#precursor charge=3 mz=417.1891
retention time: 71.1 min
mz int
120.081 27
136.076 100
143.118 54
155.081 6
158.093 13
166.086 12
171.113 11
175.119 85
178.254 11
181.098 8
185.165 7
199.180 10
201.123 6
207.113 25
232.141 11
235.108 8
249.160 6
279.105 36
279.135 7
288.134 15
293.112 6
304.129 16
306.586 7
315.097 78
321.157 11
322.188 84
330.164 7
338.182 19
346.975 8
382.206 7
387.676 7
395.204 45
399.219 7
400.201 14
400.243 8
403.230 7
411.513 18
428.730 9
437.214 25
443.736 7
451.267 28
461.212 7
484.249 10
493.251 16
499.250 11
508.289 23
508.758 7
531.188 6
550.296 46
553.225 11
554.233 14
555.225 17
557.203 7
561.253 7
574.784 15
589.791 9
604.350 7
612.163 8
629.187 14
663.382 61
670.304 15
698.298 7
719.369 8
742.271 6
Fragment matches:
175.119  y1 +R
232.141  y2 +G
395.204  y3 +Y
508.289  y4 +I
387.676  y6²⁺ +D(ca)I
461.212  y7²⁺ +F
561.253  y9²⁺ +AE
629.187  b5
742.271  b6 +I
158.093  y1-NH3
604.350  y5-NH3
612.163  b5-NH3
411.513  parent-NH3³⁺
120.081  immonium F
136.076  immonium Y
Leading candidate: QAEFDIIYGR, carrying a calcium ion in place of two protons (+37.947 Da) at an undetermined site
Probability correct: 90%
Neutral mass: 1248.545 Da

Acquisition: Origin (species): Moorella thermoacetica ATCC 39073. Sample details: strain: ATCC 39073. Digestion enzyme: trypsin. Precursors were fragmented using HCD; instrument: Orbitrap Fusion Lumos.